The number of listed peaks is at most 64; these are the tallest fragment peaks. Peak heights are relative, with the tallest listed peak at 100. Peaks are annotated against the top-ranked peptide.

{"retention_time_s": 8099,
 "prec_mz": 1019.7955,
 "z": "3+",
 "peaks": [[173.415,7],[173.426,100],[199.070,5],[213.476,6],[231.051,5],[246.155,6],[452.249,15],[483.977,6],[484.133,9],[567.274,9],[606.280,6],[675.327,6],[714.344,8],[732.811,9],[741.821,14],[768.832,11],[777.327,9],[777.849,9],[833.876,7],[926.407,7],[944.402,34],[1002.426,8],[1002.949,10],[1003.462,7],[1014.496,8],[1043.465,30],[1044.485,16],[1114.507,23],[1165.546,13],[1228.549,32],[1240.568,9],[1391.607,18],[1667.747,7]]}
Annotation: y4 452.25, y5 +D 567.27, y6 +F 714.34, y8 +DD 944.40, y9 +V 1043.47, y10 +A 1114.51, y11 +N 1228.55, y12 +Y 1391.61, b10 1165.55, b13^2 +DSD 741.82, b14^2 +A 777.33, b15^2 +L 833.88, b13-H2O^2 732.81, b14-NH3^2 768.83
Assignment: KPVEYTDNFADSDALYNAVDDFDTGFK
Reliability: 90%
Elemental formula: C137H193N31O49; Error: +2.7 ppm; Explained intensity: 49%; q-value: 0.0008; Species: [Clostridium] asparagiforme; Neutral mass: 3056.365 Da

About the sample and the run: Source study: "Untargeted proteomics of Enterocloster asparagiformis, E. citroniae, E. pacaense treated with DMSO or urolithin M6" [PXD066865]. Experimental condition: material: cell lysate; treatment: vehicle (DMSO); time: 4 h. Enzyme: trypsin. The mass spectrometer was Orbitrap Fusion.